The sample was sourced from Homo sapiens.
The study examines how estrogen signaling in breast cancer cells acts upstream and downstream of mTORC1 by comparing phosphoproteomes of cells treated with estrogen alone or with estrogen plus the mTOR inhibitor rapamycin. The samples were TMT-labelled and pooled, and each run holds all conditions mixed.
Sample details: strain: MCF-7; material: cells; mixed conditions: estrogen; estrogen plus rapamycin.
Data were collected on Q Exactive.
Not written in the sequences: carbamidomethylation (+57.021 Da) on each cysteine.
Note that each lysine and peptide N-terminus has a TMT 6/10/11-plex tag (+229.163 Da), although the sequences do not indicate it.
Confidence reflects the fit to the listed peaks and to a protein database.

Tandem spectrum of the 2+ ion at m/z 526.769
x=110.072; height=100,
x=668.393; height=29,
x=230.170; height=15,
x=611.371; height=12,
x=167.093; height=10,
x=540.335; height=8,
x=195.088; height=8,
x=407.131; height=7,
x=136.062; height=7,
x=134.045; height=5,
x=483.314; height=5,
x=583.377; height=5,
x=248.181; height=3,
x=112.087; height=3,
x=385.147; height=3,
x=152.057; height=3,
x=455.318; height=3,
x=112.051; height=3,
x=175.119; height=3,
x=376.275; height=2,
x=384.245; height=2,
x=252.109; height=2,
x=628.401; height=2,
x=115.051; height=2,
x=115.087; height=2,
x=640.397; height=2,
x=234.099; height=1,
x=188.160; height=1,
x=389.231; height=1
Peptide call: PGVGAGHGGD, almost certain
Chemical formula: C41[13C]4H70N13[15N]O15
Theoretical neutral mass: 1051.5250 Da
Explained intensity: 85%
Bonds covered: 6 of 9
Observed mass: 1051.523 Da
Stretches of unproven order: P1-G2, H7-G9
Identified fragments: 110.072 -> imm H; 115.051 -> int GG; 134.045 -> y1; 167.093 -> int GH-CO; 195.088 -> int GH; 230.170 -> whole tag; 252.109 -> int GHG; 384.245 -> b2; 385.147 -> y4; 455.318 -> a3; 483.314 -> b3; 540.335 -> b4; 583.377 -> a5; 611.371 -> b5; 640.397 -> a6; 668.393 -> b6